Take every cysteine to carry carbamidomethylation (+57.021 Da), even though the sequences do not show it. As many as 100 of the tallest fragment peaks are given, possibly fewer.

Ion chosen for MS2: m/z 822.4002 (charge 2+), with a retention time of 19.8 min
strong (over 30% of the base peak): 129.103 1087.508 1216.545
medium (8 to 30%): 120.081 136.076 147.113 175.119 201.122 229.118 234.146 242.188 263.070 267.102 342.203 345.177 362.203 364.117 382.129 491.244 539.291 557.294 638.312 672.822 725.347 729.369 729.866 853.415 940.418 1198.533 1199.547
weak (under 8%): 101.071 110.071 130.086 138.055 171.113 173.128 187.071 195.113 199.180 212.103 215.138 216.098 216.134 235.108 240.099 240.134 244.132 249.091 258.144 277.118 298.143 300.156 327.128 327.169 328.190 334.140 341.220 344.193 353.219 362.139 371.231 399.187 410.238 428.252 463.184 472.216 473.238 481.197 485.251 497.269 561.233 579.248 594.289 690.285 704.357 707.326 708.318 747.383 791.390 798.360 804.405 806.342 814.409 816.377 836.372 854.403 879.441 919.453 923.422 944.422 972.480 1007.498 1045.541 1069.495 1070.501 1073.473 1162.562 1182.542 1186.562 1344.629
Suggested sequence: ADLKEFSQSFEQSK
Conf.: firm
PTMs: none | Elemental formula: C72H110N18O26 | Calculated monoisotopic mass: 1642.7839 Da | Mass error: +1.2 ppm | Cleavages seen: 12 of 13 | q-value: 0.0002 | Protein match: Zinc ribbon-containing protein (VC_0957, Q9KTE5) | Species: Vibrio cholerae | Stretches of unproven order: A1-D2
Assignments:
* 129.103 = y_1-H2O
* 1216.545 = y_10
* 1087.508 = y_9
* 940.418 = y_8
* 229.118 = int. DL
* 242.188 = int. LK
* 725.347 = y_6
* 557.294 = b_5
* 234.146 = y_2
* 147.113 = y_1
* 362.203 = y_3
* 201.122 = int. DL-CO
* 539.291 = b_5-H2O
* 672.822 = y_11²⁺
* 491.244 = y_4
* 120.081 = immonium F
* 729.866 = y_12²⁺ 13C
* 729.369 = y_12²⁺
* 638.312 = y_5
* 345.177 = y_3-NH3
* 1198.533 = y_10-H2O
* 853.415 = y_7
* 344.193 = y_3-H2O
* 836.372 = y_7-NH3
* 704.357 = b_6
* 216.134 = y_2-H2O
* 240.134 = int. KE-H2O
* 1344.629 = y_11
* 300.156 = b_3
* 130.086 = y_1-NH3
* 473.238 = y_4-H2O
* 101.071 = immonium Q
* 235.108 = int. FS
* 428.252 = b_4
* 708.318 = y_6-NH3
* 187.071 = b_2
* 1070.501 = y_9-H2O 13C
* 707.326 = y_6-H2O
* 791.390 = b_7
* 371.231 = int. LKE
* 277.118 = int. EF
* 216.098 = int. SQ
* 1069.495 = y_9-H2O
* 258.144 = int. KE
* 923.422 = y_8-NH3
* 353.219 = int. LKE-H2O
* 919.453 = b_8
* 410.238 = b_4-H2O

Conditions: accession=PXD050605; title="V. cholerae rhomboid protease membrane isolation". In terms of species, the sample is from Vibrio cholerae O1 biovar El Tor str. N16961. Conditions of this sample: strain: N16961; material: membrane fraction; fraction: gel band 10. The peptides result from digestion with trypsin. The instrument was Orbitrap Fusion Lumos.